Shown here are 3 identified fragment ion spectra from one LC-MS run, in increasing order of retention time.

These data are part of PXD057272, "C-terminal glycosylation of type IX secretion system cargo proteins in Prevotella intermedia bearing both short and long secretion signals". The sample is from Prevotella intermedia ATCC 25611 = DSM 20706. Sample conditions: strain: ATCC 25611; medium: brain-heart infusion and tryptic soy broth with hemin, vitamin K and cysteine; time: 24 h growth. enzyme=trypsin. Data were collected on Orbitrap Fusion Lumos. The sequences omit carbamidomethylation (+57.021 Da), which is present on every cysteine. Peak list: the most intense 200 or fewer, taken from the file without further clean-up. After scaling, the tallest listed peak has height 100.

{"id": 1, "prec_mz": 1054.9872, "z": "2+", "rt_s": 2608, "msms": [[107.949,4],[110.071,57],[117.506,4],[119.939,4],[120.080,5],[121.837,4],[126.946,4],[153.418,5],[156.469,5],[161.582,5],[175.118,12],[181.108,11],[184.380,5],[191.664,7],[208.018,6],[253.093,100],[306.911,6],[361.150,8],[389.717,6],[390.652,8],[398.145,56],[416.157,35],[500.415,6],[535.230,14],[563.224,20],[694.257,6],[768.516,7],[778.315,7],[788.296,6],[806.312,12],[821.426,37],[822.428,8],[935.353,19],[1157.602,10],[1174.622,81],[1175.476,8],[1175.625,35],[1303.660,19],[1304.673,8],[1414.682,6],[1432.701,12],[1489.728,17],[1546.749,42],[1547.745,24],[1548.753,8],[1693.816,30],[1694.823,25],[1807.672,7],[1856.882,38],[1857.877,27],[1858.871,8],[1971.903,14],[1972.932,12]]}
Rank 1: HDYFGGEEPE(me)IGTNGFGLR
P(correct): 85%
Other candidates: none close
Precursor error: -0.0 ppm | Share of listed intensity explained: 85% | Neutral mass: 2107.960 Da
Fragment matches:
- 175.118: y1
- 821.426: y8
- 1174.622: y11
- 1303.660: y12
- 1432.701: y13
- 1489.728: y14
- 1546.749: y15
- 1693.816: y16
- 1856.882: y17
- 1971.903: y18
- 253.093: b2
- 416.157: b3
- 563.224: b4
- 806.312: b7
- 935.353: b8
- 1157.602: y11-NH3
- 398.145: b3-H2O
- 788.296: b7-H2O
- 535.230: a4
- 778.315: a7
- 110.071: imm(H)
- 120.080: imm(F)
- 822.428: y8 iso1
- 1175.625: y11 iso1
- 1304.673: y12 iso1
- 1547.745: y15 iso1
- 1548.753: y15 iso2
- 1694.823: y16 iso1
- 1857.877: y17 iso1
- 1858.871: y17 iso2

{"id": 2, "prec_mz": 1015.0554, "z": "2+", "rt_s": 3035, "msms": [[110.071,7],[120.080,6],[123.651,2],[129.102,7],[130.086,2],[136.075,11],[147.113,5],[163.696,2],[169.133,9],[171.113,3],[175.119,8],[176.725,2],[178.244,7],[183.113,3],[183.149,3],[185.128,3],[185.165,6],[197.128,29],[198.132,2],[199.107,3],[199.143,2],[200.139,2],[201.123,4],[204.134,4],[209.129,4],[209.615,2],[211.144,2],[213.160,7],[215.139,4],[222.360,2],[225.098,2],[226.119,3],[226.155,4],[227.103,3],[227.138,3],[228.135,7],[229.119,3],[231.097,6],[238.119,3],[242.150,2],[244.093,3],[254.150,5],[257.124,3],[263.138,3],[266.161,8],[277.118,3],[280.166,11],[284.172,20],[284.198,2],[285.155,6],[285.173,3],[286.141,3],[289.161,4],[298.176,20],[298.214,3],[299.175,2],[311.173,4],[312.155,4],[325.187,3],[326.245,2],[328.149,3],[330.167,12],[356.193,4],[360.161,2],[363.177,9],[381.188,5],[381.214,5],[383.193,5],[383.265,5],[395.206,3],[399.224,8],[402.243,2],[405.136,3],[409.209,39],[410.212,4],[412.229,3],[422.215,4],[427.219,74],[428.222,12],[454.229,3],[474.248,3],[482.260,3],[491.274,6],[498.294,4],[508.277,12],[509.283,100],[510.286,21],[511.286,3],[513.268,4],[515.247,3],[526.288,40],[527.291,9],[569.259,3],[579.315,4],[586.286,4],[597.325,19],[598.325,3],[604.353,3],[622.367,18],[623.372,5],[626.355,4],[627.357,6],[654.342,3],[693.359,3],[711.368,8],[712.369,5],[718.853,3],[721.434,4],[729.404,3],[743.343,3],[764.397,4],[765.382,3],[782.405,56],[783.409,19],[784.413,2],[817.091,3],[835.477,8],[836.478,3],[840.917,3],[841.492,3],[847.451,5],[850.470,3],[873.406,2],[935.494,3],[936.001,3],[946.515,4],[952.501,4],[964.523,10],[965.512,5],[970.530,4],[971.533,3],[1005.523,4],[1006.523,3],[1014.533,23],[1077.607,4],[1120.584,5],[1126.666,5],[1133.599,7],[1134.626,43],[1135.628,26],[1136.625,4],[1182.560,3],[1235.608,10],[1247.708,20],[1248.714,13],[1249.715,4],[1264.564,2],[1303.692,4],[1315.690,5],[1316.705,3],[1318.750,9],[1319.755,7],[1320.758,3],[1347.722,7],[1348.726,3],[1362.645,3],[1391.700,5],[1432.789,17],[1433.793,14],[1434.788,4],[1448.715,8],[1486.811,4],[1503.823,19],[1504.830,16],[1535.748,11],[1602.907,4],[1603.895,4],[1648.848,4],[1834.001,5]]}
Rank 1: (+26)-VATEVANAIGLENVLPQHK
P(correct): 90%
Other candidates: none close
Precursor error: -2.0 ppm | Share of listed intensity explained: 72% | Neutral mass: 2028.096 Da
Fragment matches:
- 147.113: y1
- 284.172: y2
- 412.229: y3
- 509.283: y4
- 622.367: y5
- 721.434: y6
- 835.477: y7
- 964.523: y8
- 1077.607: y9
- 1134.626: y10
- 1247.708: y11
- 1318.750: y12
- 1432.789: y13
- 1503.823: y14
- 1602.907: y15
- 197.128: b2
- 298.176: b3
- 427.219: b4
- 526.288: b5
- 597.325: b6
- 711.368: b7
- 782.405: b8
- 952.501: b10
- 129.102: y1-H2O
- 130.086: y1-NH3
- 266.161: y2-H2O
- 395.206: y3-NH3
- 491.274: y4-H2O
- 946.515: y8-H2O
- 1486.811: y14-NH3
- 280.166: b3-H2O
- 409.209: b4-H2O
- 508.277: b5-H2O
- 579.315: b6-H2O
- 693.359: b7-H2O
- 764.397: b8-H2O
- 765.382: b8-NH3
- 169.133: a2
- 399.224: a4
- 498.294: a5
- 171.113: internal-VA
- 183.149: internal-LP-CO
- 185.128: internal-AI
- 185.165: internal-VL-CO
- 201.123: internal-EV-CO
- 211.144: internal-LP
- 213.160: internal-VL
- 226.119: internal-PQ
- 229.119: internal-EV
- 231.097: internal-TE
- 242.150: internal-AIG
- 244.093: internal-EN
- 257.124: internal-ANA
- 284.198: internal-IGL
- 285.155: internal-VAN
- 312.155: internal-TEV-H2O
- 330.167: internal-TEV
- 356.193: internal-VANA
- 363.177: internal-PQH
- 110.071: imm(H)
- 198.132: b2 iso1
- 285.173: y2 iso1
- 410.212: b4-H2O iso1
- 428.222: b4 iso1
- 510.286: y4 iso1
- 511.286: y4 iso2
- 527.291: b5 iso1
- 598.325: b6 iso1
- 623.372: y5 iso1
- 712.369: b7 iso1
- 783.409: b8 iso1
- 784.413: b8 iso2
- 836.478: y7 iso1
- 1135.628: y10 iso1
- 1136.625: y10 iso2
- 1248.714: y11 iso1
- 1249.715: y11 iso2
- 1319.755: y12 iso1
- 1320.758: y12 iso2
- 1433.793: y13 iso1
- 1434.788: y13 iso2
- 1504.830: y14 iso1

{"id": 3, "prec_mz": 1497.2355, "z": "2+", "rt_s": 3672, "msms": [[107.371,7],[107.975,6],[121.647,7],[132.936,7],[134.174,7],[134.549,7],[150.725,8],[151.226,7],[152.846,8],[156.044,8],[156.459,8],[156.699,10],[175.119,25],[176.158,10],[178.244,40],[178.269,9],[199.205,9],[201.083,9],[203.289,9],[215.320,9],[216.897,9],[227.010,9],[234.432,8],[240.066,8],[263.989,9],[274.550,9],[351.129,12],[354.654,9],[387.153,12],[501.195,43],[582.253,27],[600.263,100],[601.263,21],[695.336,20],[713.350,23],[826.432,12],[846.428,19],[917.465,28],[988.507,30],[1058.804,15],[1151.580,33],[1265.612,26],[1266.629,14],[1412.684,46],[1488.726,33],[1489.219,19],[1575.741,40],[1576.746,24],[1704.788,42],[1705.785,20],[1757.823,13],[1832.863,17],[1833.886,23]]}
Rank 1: (ac)-ESGANVLLTSFKEYFNYAATAQEIER
P(correct): 90%
Other candidates: none close
Precursor error: +3.7 ppm | Share of listed intensity explained: 67% | Neutral mass: 2992.456 Da
Fragment matches:
- 175.119: y1
- 846.428: y7
- 917.465: y8
- 988.507: y9
- 1151.580: y10
- 1265.612: y11
- 1412.684: y12
- 1575.741: y13
- 1704.788: y14
- 1832.863: y15
- 387.153: b4
- 501.195: b5
- 600.263: b6
- 713.350: b7
- 826.432: b8
- 582.253: b6-H2O
- 695.336: b7-H2O
- 1488.726: p-NH3²⁺
- 601.263: b6 iso1
- 1489.219: p-NH3²⁺ iso1
- 1576.746: y13 iso1
- 1705.785: y14 iso1